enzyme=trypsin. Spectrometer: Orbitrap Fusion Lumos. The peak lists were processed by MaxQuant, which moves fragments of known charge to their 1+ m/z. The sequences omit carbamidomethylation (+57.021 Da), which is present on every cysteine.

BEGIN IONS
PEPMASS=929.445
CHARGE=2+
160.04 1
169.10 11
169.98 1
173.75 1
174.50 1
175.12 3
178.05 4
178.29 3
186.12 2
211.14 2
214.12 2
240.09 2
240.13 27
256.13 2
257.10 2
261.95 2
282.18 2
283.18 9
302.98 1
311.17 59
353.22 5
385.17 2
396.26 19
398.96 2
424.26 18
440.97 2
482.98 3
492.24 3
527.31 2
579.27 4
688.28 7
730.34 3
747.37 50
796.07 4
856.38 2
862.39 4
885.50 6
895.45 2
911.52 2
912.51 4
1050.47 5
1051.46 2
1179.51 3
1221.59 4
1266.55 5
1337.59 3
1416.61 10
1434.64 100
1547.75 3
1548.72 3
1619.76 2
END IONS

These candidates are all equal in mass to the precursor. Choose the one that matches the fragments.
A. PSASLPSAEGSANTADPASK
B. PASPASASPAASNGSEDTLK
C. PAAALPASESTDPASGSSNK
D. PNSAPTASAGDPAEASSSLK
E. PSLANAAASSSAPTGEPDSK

Option: C; peptide: PAAALPASESTDPASGSSNK.

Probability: 0.99
Peak annotations: 169.10 is b2, 211.14 is internal LP, 214.12 is internal AAA, 240.13 is b3, 256.13 is internal PAS, 282.18 is internal ALP, 283.18 is a4, 311.17 is b4, 353.22 is internal AALP, 385.17 is internal PASE, 396.26 is a5, 424.26 is b5, 492.24 is y5, 579.27 is y6, 730.34 is y8-NH3, 747.37 is y8, 862.39 is y9, 895.45 is b10, 1050.47 is y11, 1179.51 is y12, 1266.55 is y13, 1337.59 is y14, 1416.61 is y15-H2O, 1434.64 is y15